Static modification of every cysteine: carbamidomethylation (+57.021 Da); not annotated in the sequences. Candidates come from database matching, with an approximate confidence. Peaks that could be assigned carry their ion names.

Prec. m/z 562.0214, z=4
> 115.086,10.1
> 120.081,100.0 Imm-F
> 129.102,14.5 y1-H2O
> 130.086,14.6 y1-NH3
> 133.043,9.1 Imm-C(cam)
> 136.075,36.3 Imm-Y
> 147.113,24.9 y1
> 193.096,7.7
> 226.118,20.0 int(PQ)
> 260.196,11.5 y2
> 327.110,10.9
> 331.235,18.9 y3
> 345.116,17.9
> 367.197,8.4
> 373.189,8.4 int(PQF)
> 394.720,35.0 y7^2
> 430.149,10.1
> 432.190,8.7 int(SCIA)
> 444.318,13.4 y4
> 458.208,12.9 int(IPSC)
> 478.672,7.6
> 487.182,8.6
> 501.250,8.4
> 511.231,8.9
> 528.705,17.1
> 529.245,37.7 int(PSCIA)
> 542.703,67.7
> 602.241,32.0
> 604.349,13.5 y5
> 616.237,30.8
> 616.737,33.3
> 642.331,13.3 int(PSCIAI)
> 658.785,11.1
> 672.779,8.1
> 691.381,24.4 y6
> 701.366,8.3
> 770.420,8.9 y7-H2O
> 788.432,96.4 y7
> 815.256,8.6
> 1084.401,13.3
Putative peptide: LGYAGNTEPQFIIPSCIAIK and an iron(III) ion in place of three protons (+52.911 Da), position not fixed by the fragments
Assignment confidence: 40%
Alternatives: -

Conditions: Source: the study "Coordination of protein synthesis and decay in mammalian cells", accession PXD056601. Organism of origin: Mus musculus. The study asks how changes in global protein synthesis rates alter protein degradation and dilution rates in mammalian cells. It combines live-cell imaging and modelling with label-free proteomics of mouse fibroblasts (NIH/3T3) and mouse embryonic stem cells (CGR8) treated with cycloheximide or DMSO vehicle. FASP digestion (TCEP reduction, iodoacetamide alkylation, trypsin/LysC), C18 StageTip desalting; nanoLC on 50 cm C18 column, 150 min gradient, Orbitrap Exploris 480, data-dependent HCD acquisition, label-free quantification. The digesting enzyme was trypsin. Spectra were recorded on Orbitrap Exploris 480 using HCD fragmentation.